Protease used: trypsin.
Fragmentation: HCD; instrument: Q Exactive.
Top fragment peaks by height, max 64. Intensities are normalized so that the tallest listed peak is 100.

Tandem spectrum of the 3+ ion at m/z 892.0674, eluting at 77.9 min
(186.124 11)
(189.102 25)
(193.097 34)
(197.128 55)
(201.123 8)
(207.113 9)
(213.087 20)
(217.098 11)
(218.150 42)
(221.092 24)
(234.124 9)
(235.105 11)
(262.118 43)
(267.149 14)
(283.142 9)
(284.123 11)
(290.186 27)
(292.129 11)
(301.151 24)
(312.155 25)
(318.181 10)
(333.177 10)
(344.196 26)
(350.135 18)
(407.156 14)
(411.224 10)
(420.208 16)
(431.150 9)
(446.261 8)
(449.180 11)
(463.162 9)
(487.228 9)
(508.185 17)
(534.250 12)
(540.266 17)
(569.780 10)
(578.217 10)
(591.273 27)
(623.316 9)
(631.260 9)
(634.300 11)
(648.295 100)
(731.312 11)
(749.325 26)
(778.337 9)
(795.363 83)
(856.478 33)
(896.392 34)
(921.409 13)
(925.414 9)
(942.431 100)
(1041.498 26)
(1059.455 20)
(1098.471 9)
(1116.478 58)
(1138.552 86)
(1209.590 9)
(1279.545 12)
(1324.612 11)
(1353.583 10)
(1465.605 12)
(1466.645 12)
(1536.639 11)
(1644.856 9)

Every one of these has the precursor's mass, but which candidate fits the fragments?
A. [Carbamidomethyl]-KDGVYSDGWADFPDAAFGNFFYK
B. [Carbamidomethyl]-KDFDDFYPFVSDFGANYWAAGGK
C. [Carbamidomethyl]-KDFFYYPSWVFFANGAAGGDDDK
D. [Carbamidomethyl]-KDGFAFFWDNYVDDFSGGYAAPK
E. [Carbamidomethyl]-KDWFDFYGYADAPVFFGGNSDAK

[Carbamidomethyl]-KDWFDFYGYADAPVFFGGNSDAK, option E. Matched ions (b and y): 2 for A, 4 for B, 3 for C, 2 for D and 24 for E.

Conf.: 90%
Fragment matches: {"218.15": "y2", "333.18": "y3", "420.21": "y4", "534.25": "y5", "591.27": "y6", "648.30": "y7", "795.36": "y8", "942.43": "y9", "1041.50": "y10", "1138.55": "y11", "569.78": "y11^2", "1209.59": "y12", "1324.61": "y13", "186.12": "b1", "301.15": "b2", "487.23": "b3", "634.30": "b4", "749.33": "b5", "896.39": "b6", "1059.46": "b7", "1116.48": "b8", "1279.55": "b9", "1465.61": "b11", "1536.64": "b12", "201.12": "y2-17", "778.34": "y8-17", "283.14": "b2-18", "284.12": "b2-17", "731.31": "b5-18", "1098.47": "b8-18", "193.10": "int YG-28", "197.13": "int PV", "207.11": "int YA-28", "221.09": "int YG", "235.11": "int YA", "262.12": "int FGG", "292.13": "int GYA", "344.20": "int PVF", "350.14": "int YAD", "407.16": "int GYAD", "449.18": "int DWF"}